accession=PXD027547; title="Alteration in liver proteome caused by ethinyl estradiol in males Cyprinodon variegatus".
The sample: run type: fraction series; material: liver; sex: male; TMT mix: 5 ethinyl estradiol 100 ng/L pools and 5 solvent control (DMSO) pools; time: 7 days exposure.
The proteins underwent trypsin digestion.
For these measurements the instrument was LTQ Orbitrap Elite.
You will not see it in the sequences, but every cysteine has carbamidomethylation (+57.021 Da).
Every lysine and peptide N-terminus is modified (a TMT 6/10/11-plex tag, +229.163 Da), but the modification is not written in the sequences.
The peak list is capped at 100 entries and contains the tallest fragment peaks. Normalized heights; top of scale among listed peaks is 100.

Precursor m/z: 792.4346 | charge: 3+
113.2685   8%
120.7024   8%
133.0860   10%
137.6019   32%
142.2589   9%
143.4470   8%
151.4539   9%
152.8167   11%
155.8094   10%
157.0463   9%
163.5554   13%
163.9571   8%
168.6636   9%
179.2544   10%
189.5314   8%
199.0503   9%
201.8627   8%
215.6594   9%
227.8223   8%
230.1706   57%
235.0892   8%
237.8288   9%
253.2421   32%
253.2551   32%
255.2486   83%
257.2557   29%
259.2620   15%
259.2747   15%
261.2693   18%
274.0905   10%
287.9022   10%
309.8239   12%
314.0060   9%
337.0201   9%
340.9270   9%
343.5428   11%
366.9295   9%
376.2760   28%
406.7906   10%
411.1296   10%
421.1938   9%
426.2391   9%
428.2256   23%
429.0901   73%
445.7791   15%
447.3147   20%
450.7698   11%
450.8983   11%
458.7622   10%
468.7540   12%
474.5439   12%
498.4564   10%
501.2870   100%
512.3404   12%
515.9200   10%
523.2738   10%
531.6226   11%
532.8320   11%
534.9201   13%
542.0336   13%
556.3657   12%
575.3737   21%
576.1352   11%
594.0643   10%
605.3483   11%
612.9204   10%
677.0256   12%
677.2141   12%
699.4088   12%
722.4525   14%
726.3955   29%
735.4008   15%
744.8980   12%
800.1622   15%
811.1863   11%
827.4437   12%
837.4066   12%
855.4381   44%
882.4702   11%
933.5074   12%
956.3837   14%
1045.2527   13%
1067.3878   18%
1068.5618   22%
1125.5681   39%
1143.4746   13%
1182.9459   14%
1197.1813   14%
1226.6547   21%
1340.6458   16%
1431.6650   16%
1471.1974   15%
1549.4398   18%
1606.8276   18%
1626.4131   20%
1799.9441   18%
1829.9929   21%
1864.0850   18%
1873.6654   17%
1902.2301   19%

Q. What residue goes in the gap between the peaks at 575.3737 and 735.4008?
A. The match is cysteine (C) with carbamidomethylation: gap 160.0271, residue mass 160.0306.

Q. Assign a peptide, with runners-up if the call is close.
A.
#1 VGDPQEVNGIVGVFCQAK | 99%

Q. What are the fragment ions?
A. 230.17 intact tag | 376.28 y1 | 447.31 y2 | 501.29 b3 | 575.37 y3 | 726.40 b5 | 735.40 y4 | 827.44 a6 | 855.44 b6 | 882.47 y5 | 1068.56 b8 | 1125.57 b9